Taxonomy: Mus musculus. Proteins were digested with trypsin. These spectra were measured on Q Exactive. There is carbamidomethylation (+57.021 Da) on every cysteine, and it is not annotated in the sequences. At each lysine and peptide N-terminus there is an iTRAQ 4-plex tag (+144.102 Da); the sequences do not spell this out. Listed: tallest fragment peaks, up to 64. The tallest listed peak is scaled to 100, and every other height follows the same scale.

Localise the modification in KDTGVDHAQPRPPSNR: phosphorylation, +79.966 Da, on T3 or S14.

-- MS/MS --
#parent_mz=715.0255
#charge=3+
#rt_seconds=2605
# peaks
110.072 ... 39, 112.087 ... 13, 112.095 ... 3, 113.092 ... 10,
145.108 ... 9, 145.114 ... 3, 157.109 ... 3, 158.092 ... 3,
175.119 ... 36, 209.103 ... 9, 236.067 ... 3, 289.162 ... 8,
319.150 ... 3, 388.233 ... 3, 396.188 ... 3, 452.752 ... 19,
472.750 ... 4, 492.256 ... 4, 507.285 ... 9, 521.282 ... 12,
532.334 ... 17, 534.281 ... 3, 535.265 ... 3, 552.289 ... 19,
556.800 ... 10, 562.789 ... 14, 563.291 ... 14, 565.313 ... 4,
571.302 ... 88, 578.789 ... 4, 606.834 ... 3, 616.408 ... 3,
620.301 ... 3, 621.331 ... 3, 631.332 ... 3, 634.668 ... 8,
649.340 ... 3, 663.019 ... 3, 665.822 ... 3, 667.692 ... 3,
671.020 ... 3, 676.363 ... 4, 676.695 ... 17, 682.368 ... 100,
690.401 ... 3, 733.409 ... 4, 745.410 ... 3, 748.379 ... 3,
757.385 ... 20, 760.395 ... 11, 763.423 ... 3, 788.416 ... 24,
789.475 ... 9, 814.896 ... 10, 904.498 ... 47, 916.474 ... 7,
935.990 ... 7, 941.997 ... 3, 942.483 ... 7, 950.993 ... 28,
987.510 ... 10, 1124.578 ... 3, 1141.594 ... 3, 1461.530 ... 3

Placement on S14 fits b6^2 at 452.752, b7^2 at 521.282 and b6 at 904.498; placement on T3 does not. S14 is the modified position, so the peptide reads KDTGVDHAQPRPPS[+79.9663]NR.

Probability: 0.99
Annotated peaks: 110.072: imm(H), 112.087: imm(R-NH3), 145.108: cleaved tag, 157.109: y1-H2O, 158.092: y1-NH3, 175.119: y1, 209.103: HA internal, 289.162: y2, 452.752: b6^2, 521.282: b7^2, 532.334: b2, 552.289: y5-H3PO4, 556.800: b8^2, 571.302: y10-H3PO4^2, 682.368: precursor-H3PO4^3, 690.401: b4, 757.385: y14-H3PO4^2, 789.475: b5, 814.896: y15-H3PO4^2, 904.498: b6, 935.990: b15-H3PO4^2, 1141.594: y10-H3PO4